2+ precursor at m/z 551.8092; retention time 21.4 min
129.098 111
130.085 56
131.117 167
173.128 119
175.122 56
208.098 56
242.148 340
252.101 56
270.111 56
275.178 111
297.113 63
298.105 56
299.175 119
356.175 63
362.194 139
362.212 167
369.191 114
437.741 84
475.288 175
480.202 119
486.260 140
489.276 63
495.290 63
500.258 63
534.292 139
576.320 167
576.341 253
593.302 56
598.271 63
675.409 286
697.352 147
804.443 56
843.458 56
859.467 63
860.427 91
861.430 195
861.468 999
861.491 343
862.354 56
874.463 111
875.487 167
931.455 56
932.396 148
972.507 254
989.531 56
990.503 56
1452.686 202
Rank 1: LQGEVTISGAK
How sure: 0.99
Modified residues: none
Calculated mass: 1101.6030 Da
Precursor mass error: +0.8 ppm
Matched intensity: 42%
Cleavages seen: 6 of 10
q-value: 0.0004
Protein's organism: Escherichia coli
Order not fixed by the main ion series: I7-K11
Fragment annotation:
130.09,y1-NH3+
242.15,b2+
299.18,b3+
475.29,y5+
486.26,y10-H2O++
576.34,y6+
675.41,y7+
804.44,y8+
843.46,y9-H2O+
861.47,y9+
972.51,y10-NH3+
989.53,y10+

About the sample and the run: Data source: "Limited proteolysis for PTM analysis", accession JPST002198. Purified protein subjected to limited proteolysis with trypsin; peptides analysed by LC-MS/MS on a TripleTOF 5600. Proteolysis was carried out with trypsin. Analysis was carried out on TripleTOF 5600.